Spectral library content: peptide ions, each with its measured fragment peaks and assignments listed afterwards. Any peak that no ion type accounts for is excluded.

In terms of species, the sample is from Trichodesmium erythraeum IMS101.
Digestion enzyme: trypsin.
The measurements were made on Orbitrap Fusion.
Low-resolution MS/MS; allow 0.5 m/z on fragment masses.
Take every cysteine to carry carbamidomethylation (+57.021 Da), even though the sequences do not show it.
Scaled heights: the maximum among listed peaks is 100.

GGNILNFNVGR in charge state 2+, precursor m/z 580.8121
peak 175.05 9 = y1, peak 229.01 27 = b3, peak 232.14 9 = y2, peak 297.08 9 = y5(2+), peak 314.07 15 = a4 or y3-NH3, peak 342.10 9 = b4, peak 410.13 9 = y7(2+), peak 428.18 7 = y4-NH3, peak 438.14 5 = b5-NH3, peak 445.23 12 = y4
peak 592.28 20 = y5, peak 593.27 5 = y5+i, peak 689.22 6 = y6-NH3, peak 706.32 64 = y6, peak 707.26 18 = y6+i, peak 819.35 100 = y7, peak 820.37 26 = y7+i, peak 830.35 6 = b8, peak 932.38 9 = y8
Reliability: confident, 99%

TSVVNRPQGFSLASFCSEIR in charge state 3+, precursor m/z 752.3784
peak 161.09 22 = a2, peak 175.03 34 = y1, peak 189.02 24 = b2, peak 270.07 36 = y2-H2O or b3-H2O, peak 288.11 42 = y2 or b3, peak 504.24 23 = y4, peak 657.30 18 = b6, peak 664.21 51 = y5, peak 811.34 29 = y6, peak 854.37 19 = a8
peak 877.86 20 = y15(2+), peak 898.33 100 = y7, peak 899.30 59 = y7+i, peak 935.42 27 = y16(2+), peak 969.31 78 = y8, peak 970.35 38 = y8+i, peak 984.38 27 = y17(2+) or b18(2+), peak 1034.39 59 = y18(2+), peak 1169.51 18 = y10, peak 1173.45 24 = b11
Reliability: confident, 99%

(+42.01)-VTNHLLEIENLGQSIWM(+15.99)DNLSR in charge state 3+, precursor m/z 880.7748
peak 262.05 23 = y2, peak 466.19 14 = a4, peak 472.16 19 = y4-NH3, peak 489.17 31 = y4, peak 494.14 27 = b4, peak 604.22 24 = y5, peak 607.26 32 = b5, peak 660.24 15 = b11(2+), peak 720.38 38 = b6, peak 751.22 19 = y6
peak 821.34 14 = a7, peak 849.32 100 = b7, peak 850.35 51 = b7+i, peak 937.31 47 = y7, peak 938.30 25 = y7+i, peak 945.33 14 = b16(2+) or b8-NH3, peak 962.40 30 = b8, peak 1073.43 35 = b9-H2O, peak 1091.47 25 = b9, peak 1092.47 16 = b9+i
peak 1177.51 15 = a10, peak 1205.48 26 = b10
Reliability: confident, 99%